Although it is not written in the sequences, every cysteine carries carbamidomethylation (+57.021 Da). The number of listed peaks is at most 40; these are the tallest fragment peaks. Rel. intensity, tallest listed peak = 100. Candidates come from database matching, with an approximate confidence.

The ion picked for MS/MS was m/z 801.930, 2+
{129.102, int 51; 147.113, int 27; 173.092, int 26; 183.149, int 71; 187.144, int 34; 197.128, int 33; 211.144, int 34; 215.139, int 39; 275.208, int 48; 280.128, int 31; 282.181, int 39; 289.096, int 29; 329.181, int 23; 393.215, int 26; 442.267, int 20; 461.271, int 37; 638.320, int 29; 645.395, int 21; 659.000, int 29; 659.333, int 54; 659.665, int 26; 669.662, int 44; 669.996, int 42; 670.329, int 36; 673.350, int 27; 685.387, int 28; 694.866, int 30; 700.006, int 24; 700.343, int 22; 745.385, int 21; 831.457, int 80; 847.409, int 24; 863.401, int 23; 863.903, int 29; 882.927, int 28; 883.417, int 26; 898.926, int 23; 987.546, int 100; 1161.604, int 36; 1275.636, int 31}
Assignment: unassigned
Observed mass: 1601.845 Da

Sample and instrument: Experimental condition: method: data-dependent acquisition. Digest: trypsin. Acquired with HCD fragmentation.